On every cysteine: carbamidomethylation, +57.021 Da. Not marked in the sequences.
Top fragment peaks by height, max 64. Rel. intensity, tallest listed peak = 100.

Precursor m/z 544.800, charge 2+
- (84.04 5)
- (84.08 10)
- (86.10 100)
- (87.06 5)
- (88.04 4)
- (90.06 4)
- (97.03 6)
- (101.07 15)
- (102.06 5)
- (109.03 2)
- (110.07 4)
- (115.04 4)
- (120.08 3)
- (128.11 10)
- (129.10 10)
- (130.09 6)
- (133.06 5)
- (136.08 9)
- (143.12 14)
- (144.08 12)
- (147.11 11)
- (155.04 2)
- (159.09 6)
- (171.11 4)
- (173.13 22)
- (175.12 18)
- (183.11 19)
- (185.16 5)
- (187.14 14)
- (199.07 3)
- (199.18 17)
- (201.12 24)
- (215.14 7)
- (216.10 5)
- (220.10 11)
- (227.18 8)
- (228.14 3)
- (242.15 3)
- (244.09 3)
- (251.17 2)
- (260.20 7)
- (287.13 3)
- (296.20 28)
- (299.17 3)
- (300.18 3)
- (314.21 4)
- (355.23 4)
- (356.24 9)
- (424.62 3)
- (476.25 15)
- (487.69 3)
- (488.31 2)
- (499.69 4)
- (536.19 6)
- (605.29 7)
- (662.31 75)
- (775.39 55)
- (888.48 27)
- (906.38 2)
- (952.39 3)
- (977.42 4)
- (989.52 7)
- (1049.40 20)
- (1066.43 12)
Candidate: VTILGETAER
Chance of being right: 99%
Theoretical neutral mass: 1087.5873 Da
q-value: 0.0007
Observed mass: 1087.585 Da
Explained peaks:
- (84.04 5) <immonium E-H2O>
- (84.08 10) <n/a>
- (86.10 100) <immonium L/I>
- (87.06 5) <n/a>
- (88.04 4) <n/a>
- (90.06 4) <n/a>
- (97.03 6) <n/a>
- (101.07 15) <n/a>
- (102.06 5) <immonium E>
- (109.03 2) <n/a>
- (110.07 4) <n/a>
- (115.04 4) <n/a>
- (120.08 3) <n/a>
- (128.11 10) <n/a>
- (129.10 10) <n/a>
- (130.09 6) <n/a>
- (133.06 5) <n/a>
- (136.08 9) <n/a>
- (143.12 14) <int LG-CO>
- (144.08 12) <n/a>
- (147.11 11) <n/a>
- (155.04 2) <n/a>
- (159.09 6) <n/a>
- (171.11 4) <int LG>
- (173.13 22) <a(2)>
- (175.12 18) <y(1)>
- (183.11 19) <b(2)-H2O>
- (185.16 5) <n/a>
- (187.14 14) <int TI-CO>
- (199.07 3) <n/a>
- (199.18 17) <int IL-CO>
- (201.12 24) <b(2)>
- (215.14 7) <int TI>
- (216.10 5) <n/a>
- (220.10 11) <n/a>
- (227.18 8) <int IL>
- (228.14 3) <n/a>
- (242.15 3) <n/a>
- (244.09 3) <n/a>
- (251.17 2) <n/a>
- (260.20 7) <n/a>
- (287.13 3) <y(2)-NH3>
- (296.20 28) <b(3)-H2O>
- (299.17 3) <n/a>
- (300.18 3) <n/a>
- (314.21 4) <b(3)>
- (355.23 4) <n/a>
- (356.24 9) <n/a>
- (424.62 3) <n/a>
- (476.25 15) <y(4)>
- (487.69 3) <n/a>
- (488.31 2) <n/a>
- (499.69 4) <n/a>
- (536.19 6) <n/a>
- (605.29 7) <y(5)>
- (662.31 75) <y(6)>
- (775.39 55) <y(7)>
- (888.48 27) <y(8)>
- (906.38 2) <n/a>
- (952.39 3) <n/a>
- (977.42 4) <n/a>
- (989.52 7) <y(9)>
- (1049.40 20) <n/a>
- (1066.43 12) <n/a>

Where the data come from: The digest was prepared with trypsin. Instrument used: Q Exactive HF. Fragmentation used: HCD.